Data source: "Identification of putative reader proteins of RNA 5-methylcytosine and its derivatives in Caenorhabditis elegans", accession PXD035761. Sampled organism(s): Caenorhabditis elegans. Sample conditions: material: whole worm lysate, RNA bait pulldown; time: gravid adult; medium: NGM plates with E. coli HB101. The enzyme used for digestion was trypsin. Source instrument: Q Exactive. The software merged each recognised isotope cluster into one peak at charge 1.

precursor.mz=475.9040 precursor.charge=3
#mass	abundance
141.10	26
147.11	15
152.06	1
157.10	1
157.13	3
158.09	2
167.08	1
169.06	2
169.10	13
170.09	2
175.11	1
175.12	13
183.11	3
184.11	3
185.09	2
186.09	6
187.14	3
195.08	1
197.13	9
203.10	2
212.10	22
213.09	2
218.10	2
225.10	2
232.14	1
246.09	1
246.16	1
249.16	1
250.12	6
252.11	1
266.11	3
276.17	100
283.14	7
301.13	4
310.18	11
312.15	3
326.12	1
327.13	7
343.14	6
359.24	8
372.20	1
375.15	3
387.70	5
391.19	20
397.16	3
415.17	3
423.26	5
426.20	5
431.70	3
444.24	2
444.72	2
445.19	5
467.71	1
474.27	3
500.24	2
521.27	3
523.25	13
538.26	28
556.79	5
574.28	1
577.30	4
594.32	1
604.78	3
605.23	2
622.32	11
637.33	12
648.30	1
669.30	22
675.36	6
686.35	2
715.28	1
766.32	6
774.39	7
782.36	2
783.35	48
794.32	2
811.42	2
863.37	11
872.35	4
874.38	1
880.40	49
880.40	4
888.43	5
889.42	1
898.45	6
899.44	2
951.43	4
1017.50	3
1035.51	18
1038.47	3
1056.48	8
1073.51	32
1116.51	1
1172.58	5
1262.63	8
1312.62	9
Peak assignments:
147.11 y1 +K
310.18 y2 +Y
423.26 y3 +L
811.42 y7
898.45 y8 +S
1035.51 y9 +H
1312.62 y11 +NY
391.19 b3 +INY
1017.50 y9-H2O
648.30 y11-NH3++
What it could be:
- INYHSDSSVLYK: fairly high, 90%
Modified residues: none | Formula: C64H96N16O21 | Monoisotopic mass: 1424.6936 Da | Bond coverage: 7 of 11 | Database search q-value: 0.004 | Protein: Dynein heavy chain, cytoplasmic (dhc-1, Q19020) | Protein positions: 716-727 | Taxon: Caenorhabditis elegans